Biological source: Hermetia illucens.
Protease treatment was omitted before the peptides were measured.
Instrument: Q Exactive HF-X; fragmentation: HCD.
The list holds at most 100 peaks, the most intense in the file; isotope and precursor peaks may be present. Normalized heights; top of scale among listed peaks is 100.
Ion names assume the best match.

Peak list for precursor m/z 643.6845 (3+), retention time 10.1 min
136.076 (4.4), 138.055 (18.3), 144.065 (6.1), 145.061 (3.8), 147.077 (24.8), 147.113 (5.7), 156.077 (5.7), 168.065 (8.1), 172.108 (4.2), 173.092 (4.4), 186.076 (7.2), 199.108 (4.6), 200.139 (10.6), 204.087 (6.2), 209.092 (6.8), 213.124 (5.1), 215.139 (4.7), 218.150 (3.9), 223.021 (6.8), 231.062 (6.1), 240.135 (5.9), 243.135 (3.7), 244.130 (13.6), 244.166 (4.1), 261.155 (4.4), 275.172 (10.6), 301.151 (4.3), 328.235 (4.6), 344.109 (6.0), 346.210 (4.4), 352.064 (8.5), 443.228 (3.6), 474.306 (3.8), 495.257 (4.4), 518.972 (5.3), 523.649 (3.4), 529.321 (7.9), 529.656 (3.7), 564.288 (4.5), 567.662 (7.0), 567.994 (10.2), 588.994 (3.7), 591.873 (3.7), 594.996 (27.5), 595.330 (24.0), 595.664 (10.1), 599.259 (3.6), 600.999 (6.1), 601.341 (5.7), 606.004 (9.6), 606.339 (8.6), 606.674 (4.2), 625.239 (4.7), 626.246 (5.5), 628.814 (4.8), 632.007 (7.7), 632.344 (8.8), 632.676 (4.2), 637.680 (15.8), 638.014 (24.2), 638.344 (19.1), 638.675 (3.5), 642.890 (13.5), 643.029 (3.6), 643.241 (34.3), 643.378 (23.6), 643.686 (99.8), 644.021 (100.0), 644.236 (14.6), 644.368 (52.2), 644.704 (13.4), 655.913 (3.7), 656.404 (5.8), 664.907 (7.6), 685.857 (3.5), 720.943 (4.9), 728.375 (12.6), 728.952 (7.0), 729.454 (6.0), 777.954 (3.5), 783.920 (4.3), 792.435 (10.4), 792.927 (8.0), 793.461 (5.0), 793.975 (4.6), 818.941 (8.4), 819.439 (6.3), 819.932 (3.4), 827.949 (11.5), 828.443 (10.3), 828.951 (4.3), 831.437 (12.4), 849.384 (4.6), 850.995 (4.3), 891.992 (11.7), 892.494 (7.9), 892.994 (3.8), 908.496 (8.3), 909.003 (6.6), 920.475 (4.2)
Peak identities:
147.077  y1 +Q
275.172  y2 +K
346.210  y3 +A
474.306  y4 +K
664.907  y11(2+)
728.952  y12(2+) +K
793.461  y13(2+) +E
529.321  y13(3+)
850.995  y14(2+) +D
567.662  y14(3+)
908.496  y15(2+) +D
606.004  y15(3+)
344.109  b3 +[Acetyl]-ADD
443.228  b7(2+)
564.288  b9(2+) +LE
628.814  b10(2+) +E
728.375  b12(2+) +AK
792.435  b13(2+) +K
827.949  b14(2+) +A
891.992  b15(2+) +K
656.404  y6-17
655.913  y11-18(2+)
783.920  b13-17(2+)
818.941  b14-18(2+)
637.680  prec-18(3+)
638.014  prec-17(3+)
643.686  prec(3+)
328.235  internal-AKK
529.656  y13(3+)+i
567.994  y14(3+)+i
606.339  y15(3+)+i
606.674  y15(3+)+2i
638.344  prec-17(3+)+i
638.675  prec-17(3+)+2i
644.021  prec(3+)+i
729.454  y12(2+)+i
819.439  b14-18(2+)+i
828.443  b14(2+)+i
828.951  b14(2+)+2i
892.494  b15(2+)+i
892.994  b15(2+)+2i
909.003  y15(2+)+i
Interpretation: [Acetyl]-ADDEKKRLEEAKKAKQ
Match probability: 0.99
Modifications: acetylation on the N-terminus | Share of listed intensity explained: 51% | Protein's organism: Hermetia illucens | Observed mass: 1928.032 Da